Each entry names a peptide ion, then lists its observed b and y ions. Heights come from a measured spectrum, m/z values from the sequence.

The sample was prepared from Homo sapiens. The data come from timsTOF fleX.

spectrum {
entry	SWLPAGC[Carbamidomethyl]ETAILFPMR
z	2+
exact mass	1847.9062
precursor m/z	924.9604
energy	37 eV
mass | abundance | ion
:-: | :-: | :-:
274.119 | 580 | b2
387.203 | 1000 | b3
403.212 | 890 | y3
550.281 | 630 | y4
555.293 | 630 | b5
612.314 | 410 | b6
663.365 | 750 | y5
772.345 | 510 | b7
776.449 | 770 | y6
847.486 | 420 | y7
901.387 | 200 | b8
948.534 | 480 | y8
1002.435 | 320 | b9
1073.472 | 100 | b10
1186.556 | 250 | b11
1294.628 | 410 | y11
1299.640 | 360 | b12
1365.665 | 260 | y12
1446.709 | 180 | b13
1462.718 | 120 | y13
}

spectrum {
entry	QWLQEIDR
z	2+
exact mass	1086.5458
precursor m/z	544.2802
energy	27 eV
mass | abundance | ion
:-: | :-: | :-:
290.146 | 469 | y2
315.145 | 366 | b2
403.230 | 394 | y3
428.229 | 57 | b3
532.273 | 731 | y4
556.288 | 274 | b4
660.331 | 1000 | y5
773.415 | 628 | y6
798.414 | 114 | b6
913.441 | 103 | b7
959.495 | 337 | y7
}

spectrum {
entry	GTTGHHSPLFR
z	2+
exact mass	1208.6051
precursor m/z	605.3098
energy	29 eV
mass | abundance | ion
:-: | :-: | :-:
435.271 | 381 | y3
454.204 | 415 | b5
532.324 | 475 | y4
591.263 | 771 | b6
619.356 | 331 | y5
678.295 | 331 | b7
756.415 | 1000 | y6
888.432 | 441 | b9
893.474 | 263 | y7
1035.501 | 322 | b10
}

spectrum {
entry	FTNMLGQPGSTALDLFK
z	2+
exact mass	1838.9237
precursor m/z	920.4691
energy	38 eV
mass | abundance | ion
:-: | :-: | :-:
363.166 | 89 | b3
494.207 | 812 | b4
522.292 | 228 | y4
607.291 | 475 | b5
635.376 | 683 | y5
664.312 | 475 | b6
706.413 | 406 | y6
792.371 | 970 | b7
807.461 | 99 | y7
894.493 | 327 | y8
951.515 | 525 | y9
1033.477 | 456 | b10
1048.567 | 1000 | y10
1176.626 | 99 | y11
1205.562 | 465 | b12
1233.647 | 505 | y12
1346.731 | 297 | y13
}